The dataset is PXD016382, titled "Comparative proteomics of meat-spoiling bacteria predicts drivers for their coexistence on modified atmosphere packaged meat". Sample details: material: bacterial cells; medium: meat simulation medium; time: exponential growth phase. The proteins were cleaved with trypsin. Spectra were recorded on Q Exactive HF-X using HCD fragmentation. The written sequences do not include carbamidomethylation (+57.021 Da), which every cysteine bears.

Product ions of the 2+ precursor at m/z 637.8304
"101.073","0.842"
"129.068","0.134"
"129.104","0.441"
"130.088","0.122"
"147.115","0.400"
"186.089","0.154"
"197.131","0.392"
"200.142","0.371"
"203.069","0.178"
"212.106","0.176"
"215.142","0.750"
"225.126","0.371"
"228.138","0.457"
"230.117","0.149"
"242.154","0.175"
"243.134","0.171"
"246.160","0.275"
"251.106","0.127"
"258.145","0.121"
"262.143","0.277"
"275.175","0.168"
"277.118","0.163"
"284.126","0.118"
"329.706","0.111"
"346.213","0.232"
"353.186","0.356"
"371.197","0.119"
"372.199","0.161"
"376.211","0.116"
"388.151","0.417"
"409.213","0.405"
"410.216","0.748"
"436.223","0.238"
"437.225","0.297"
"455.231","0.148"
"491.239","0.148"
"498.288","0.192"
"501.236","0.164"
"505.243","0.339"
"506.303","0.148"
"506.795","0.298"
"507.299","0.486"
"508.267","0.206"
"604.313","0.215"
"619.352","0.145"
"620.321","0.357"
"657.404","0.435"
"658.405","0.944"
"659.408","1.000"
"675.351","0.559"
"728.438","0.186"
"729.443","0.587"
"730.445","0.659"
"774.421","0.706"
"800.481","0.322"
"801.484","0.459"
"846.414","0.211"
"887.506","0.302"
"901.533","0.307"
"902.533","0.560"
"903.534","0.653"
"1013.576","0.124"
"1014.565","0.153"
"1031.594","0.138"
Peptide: DSGQIVAVGSDAR
Est. probability: 99%
Modified residues: none
Molecular formula: C51H87N17O21
Matched intensity: 19%
Source protein: Cell shape-determining protein MreB (mreB, A0A1D2KDI7)
Organism: Brochothrix thermosphacta
Order taken from the database: D1-S2, G3-Q4, G9-D11, A12-R13
Fragment matches: 246.160 y2, 505.243 y5, 604.313 y6, 675.351 y7, 774.421 y8, 887.506 y9, 203.069 b2, 388.151 b4, 501.236 b5, 101.073 imm(Q)